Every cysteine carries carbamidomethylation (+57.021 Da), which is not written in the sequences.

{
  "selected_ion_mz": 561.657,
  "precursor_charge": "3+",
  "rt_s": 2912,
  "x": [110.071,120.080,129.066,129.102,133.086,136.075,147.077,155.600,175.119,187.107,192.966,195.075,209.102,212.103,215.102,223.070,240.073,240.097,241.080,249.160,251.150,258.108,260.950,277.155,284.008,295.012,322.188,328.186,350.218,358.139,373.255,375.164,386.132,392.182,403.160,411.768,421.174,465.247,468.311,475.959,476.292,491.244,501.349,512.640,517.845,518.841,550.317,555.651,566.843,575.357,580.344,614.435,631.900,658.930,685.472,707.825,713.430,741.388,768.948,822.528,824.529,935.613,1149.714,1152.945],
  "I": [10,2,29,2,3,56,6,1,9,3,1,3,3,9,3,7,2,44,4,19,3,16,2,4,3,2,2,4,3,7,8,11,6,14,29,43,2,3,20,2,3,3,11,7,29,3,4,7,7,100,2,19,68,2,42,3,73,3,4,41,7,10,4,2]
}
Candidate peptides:
- EQYLDVLHALKVVR (confidence 0.99)
Modifications: none
Calculated mass: 1681.9515 Da
Bond coverage: 11 of 13
Source protein: TBC1 domain family member 7 (TBC1D7, Q9P0N9)
Order not fixed by the main ion series: E1-Q2
Explained peaks: 110.071: H immonium, 136.075: Y immonium, 175.119: y1, 187.107: int(DV-CO), 209.102: int(HA), 215.102: int(DV), 240.097: b2-H2O, 241.080: b2-NH3, 249.160: int(YL-CO), 251.150: int(LH), 258.108: b2, 277.155: int(YL), 322.188: int(LHA), 328.186: int(LDV), 350.218: int(VLH), 373.255: y3, 392.182: int(YLD), 403.160: b3-H2O, 411.768: y7^2, 421.174: b3, 465.247: int(DVLH), 468.311: y8^2, 475.959: y12^3, 476.292: y12^3 13C, 501.349: y4, 517.845: y9^2, 555.651: precursor-H2O^3, 566.843: y10-NH3^2, 575.357: y10^2, 614.435: y5, 631.900: y11^2, 685.472: y6, 713.430: y12^2, 768.948: y13-NH3^2, 822.528: y7, 935.613: y8, 1149.714: y10

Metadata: Sample from Homo sapiens. The digesting enzyme was trypsin. Fragmentation used: HCD.